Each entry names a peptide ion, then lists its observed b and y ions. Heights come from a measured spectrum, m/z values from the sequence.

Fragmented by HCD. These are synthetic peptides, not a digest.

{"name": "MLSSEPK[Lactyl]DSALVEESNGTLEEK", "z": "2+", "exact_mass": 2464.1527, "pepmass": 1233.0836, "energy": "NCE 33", "mz_values": [276.1554, 676.3512, 877.4261, 1006.4688, 1135.5114, 1234.5797, 1347.6638, 1505.7329], "intensity_values": [33, 39, 52, 70, 100, 85, 56, 46], "ann": ["y2", "y6", "y8", "y9", "y10", "y11", "y12", "y14"]}

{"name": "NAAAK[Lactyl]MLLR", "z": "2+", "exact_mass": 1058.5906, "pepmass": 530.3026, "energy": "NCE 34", "mz_values": [175.1190, 186.0873, 257.1244, 288.2030, 330.1627, 366.7255, 401.2871, 443.2468, 532.3276, 732.4437, 803.4808, 874.5179], "intensity_values": [100, 27, 9, 12, 4, 4, 7, 16, 16, 18, 34, 44], "ann": ["y1", "b2", "b3", "y2", "b6²⁺", "y5²⁺", "y3", "b8²⁺", "y4", "y5", "y6", "y7"]}

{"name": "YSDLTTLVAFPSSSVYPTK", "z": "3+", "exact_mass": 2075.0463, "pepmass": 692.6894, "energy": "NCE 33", "mz_values": [147.1128, 248.1605, 251.1026, 345.2133, 366.1296, 479.2137, 483.2505, 508.2766, 556.7848, 580.2613, 592.3033, 607.3450, 681.3090, 694.3770, 781.4091, 794.3931, 868.4411, 893.4615, 913.4827, 964.4986, 965.4938, 1112.5623, 1183.5994, 1282.6677], "intensity_values": [9, 7, 4, 50, 9, 5, 37, 27, 6, 3, 2, 6, 7, 9, 21, 15, 35, 6, 2, 6, 100, 17, 11, 3], "ann": ["y1", "y2", "b2", "y3", "b3", "b4", "y9²⁺", "y4", "y10²⁺", "b5", "y11²⁺", "y5", "b6", "y6", "y7", "b7", "y8", "b8", "y17²⁺", "b9", "y9", "y10", "y11", "y12"]}

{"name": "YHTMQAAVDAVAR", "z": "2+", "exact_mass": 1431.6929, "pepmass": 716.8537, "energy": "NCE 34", "mz_values": [175.1190, 246.1561, 301.1295, 402.1772, 402.1789, 416.2616, 629.7979, 635.3221, 701.3940, 772.4312, 900.4897, 1031.5303, 1132.5779, 1258.5885], "intensity_values": [71, 5, 100, 21, 21, 25, 53, 16, 12, 17, 22, 39, 75, 11], "ann": ["y1", "y2", "b2", "b3", "b7²⁺", "y4", "b12²⁺", "y12²⁺", "y7", "y8", "y9", "y10", "y11", "b12"]}

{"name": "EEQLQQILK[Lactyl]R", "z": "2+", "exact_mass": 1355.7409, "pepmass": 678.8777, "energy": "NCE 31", "mz_values": [175.1190, 259.0925, 375.2350, 387.1510, 429.2638, 488.3191, 500.2351, 549.8351, 601.4032, 628.2937, 729.4617, 756.3522, 857.5203, 869.4363, 970.6044, 982.5204, 1098.6630], "intensity_values": [100, 18, 40, 35, 1, 62, 12, 1, 48, 2, 65, 4, 67, 4, 39, 2, 9], "ann": ["y1", "b2", "y2", "b3", "y6²⁺", "y3", "b4", "y8²⁺", "y4", "b5", "y5", "b6", "y6", "b7", "y7", "b8", "y8"]}

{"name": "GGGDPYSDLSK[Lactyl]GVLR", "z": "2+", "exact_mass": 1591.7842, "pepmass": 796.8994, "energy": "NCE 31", "mz_values": [115.0502, 172.0717, 175.1190, 287.0986, 288.2030, 384.1514, 387.2714, 444.2929, 523.7957, 547.2147, 575.2566, 634.2467, 644.4090, 653.3015, 653.8537, 711.3672, 731.4410, 749.2737, 768.3887, 844.5251, 862.3577, 949.3898, 959.5520, 1046.5841, 1149.5059, 1209.6473, 1306.7002, 1478.7485], "intensity_values": [19, 28, 48, 44, 29, 14, 3, 32, 1, 23, 1, 14, 16, 1, 78, 3, 47, 5, 2, 31, 6, 4, 41, 100, 3, 30, 38, 1], "ann": ["b2", "b3", "y1", "b4", "y2", "b5", "y3", "y4", "y9²⁺", "b6", "b11²⁺", "b7", "y5", "b13²⁺", "y11²⁺", "y12²⁺", "y6", "b8", "y14²⁺", "y7", "b9", "b10", "y8", "y9", "b11", "y10", "y11", "y13"]}

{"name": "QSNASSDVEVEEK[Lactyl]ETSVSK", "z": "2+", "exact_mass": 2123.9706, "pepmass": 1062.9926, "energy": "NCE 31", "mz_values": [147.1128, 216.0979, 234.1448, 330.1408, 401.1779, 420.2453, 521.2930, 575.2420, 650.3356, 690.2689, 718.3618, 850.4517, 853.3736, 918.3799, 979.4942, 1017.4484, 1108.5369, 1207.6052, 1336.6478, 1435.7162, 1795.8444, 1909.8873], "intensity_values": [23, 45, 20, 27, 59, 76, 59, 23, 35, 12, 11, 47, 12, 10, 100, 10, 77, 81, 79, 40, 6, 14], "ann": ["y1", "b2", "y2", "b3", "b4", "y4", "y5", "b6", "y6", "b7", "y12²⁺", "y7", "b15²⁺", "b9", "y8", "b10", "y9", "y10", "y11", "y12", "y16", "y17"]}

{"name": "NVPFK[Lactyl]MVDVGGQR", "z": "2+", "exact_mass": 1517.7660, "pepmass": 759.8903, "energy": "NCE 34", "mz_values": [175.1190, 214.1186, 360.1990, 417.2205, 516.2889, 531.2740, 631.3158, 730.3842, 861.4247, 1061.5408, 1305.6620], "intensity_values": [100, 16, 10, 18, 26, 6, 22, 21, 28, 15, 17], "ann": ["y1", "b2", "y3", "y4", "y5", "y9²⁺", "y6", "y7", "y8", "y9", "y11"]}

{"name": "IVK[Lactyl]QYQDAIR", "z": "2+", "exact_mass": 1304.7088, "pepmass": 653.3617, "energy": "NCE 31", "mz_values": [175.1190, 213.1598, 288.2030, 301.6665, 359.2401, 413.2758, 447.2274, 474.2671, 541.3344, 547.2855, 596.8196, 602.3256, 765.3890, 893.4476, 1093.5636, 1131.6045, 1192.6321], "intensity_values": [75, 26, 12, 1, 23, 27, 2, 20, 4, 33, 7, 32, 83, 98, 100, 1, 10], "ann": ["y1", "b2", "y2", "y5²⁺", "y3", "b3", "y7²⁺", "y4", "b4", "y8²⁺", "y9²⁺", "y5", "y6", "y7", "y8", "b9", "y9"]}

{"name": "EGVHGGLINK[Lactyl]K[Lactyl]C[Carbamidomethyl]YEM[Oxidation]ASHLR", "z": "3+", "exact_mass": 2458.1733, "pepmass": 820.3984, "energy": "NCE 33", "mz_values": [175.1190, 187.0713, 288.2030, 365.6869, 423.1987, 425.2619, 480.2201, 511.7398, 512.2939, 537.2416, 539.2880, 583.3311, 639.3461, 650.3256, 730.3665, 763.4097, 859.4091, 877.4526, 1022.4724, 1077.5687, 1277.6848], "intensity_values": [65, 11, 29, 13, 31, 32, 9, 8, 45, 23, 22, 49, 24, 49, 37, 42, 59, 43, 66, 100, 25], "ann": ["y1", "b2", "y2", "y6²⁺", "b4", "y3", "b5", "y8²⁺", "y4", "b6", "b10²⁺", "y5", "b11²⁺", "b7", "y6", "b8", "y7", "b9", "y8", "b10", "b11"]}

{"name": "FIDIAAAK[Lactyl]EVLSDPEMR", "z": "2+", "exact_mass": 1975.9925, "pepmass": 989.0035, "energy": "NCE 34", "mz_values": [175.1190, 261.1598, 306.1594, 376.1867, 489.2708, 532.2548, 560.3079, 631.3450, 647.2817, 702.3821, 734.3138, 847.3978, 946.4662, 1075.5088, 1275.6249, 1346.6620, 1417.6991, 1488.7363, 1601.8203, 1716.8473], "intensity_values": [14, 13, 15, 34, 3, 100, 3, 3, 6, 2, 11, 13, 12, 16, 18, 20, 20, 15, 3, 6], "ann": ["y1", "b2", "y2", "b3", "b4", "y4", "b5", "b6", "y5", "b7", "y6", "y7", "y8", "y9", "y10", "y11", "y12", "y13", "y14", "y15"]}

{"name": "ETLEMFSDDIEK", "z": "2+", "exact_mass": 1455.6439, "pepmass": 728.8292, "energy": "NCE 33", "mz_values": [147.1128, 231.0975, 276.1554, 344.1816, 389.2395, 473.2242, 504.2664, 619.2933, 706.3254, 853.3938, 984.4343, 1113.4768, 1226.5609], "intensity_values": [19, 25, 24, 12, 20, 10, 24, 18, 63, 100, 98, 55, 21], "ann": ["y1", "b2", "y2", "b3", "y3", "b4", "y4", "y5", "y6", "y7", "y8", "y9", "y10"]}

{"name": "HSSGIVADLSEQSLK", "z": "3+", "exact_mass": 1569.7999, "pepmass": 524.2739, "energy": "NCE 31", "mz_values": [147.1128, 225.0982, 260.1969, 291.1557, 312.1302, 326.6743, 347.2289, 369.1517, 384.1878, 402.7267, 440.7298, 475.2875, 482.2358, 484.2458, 495.7588, 581.3042, 604.3301, 652.3413, 656.3124, 691.3621, 712.8544, 767.3682, 804.4462, 880.4523, 919.4731, 990.5102, 1089.5786], "intensity_values": [40, 23, 11, 13, 2, 6, 12, 22, 5, 4, 1, 15, 100, 13, 1, 60, 24, 8, 12, 78, 1, 52, 22, 3, 31, 21, 1], "ann": ["y1", "b2", "y2", "b6²⁺", "b3", "b7²⁺", "y3", "b4", "b8²⁺", "y7²⁺", "b9²⁺", "y4", "b5", "b10²⁺", "y9²⁺", "b6", "y5", "b7", "b13²⁺", "y6", "b14²⁺", "b8", "y7", "b9", "y8", "y9", "y10"]}

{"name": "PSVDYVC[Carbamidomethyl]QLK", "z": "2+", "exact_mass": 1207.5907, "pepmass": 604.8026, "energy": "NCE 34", "mz_values": [147.1128, 185.0921, 260.1969, 284.1605, 388.2554, 399.1874, 548.2861, 562.2507, 647.3545, 661.3192, 810.4178, 925.4448, 949.4084, 1024.5132, 1111.5452], "intensity_values": [31, 77, 14, 10, 14, 31, 69, 23, 33, 8, 51, 89, 6, 60, 100], "ann": ["y1", "b2", "y2", "b3", "y3", "b4", "y4", "b5", "y5", "b6", "y6", "y7", "b8", "y8", "y9"]}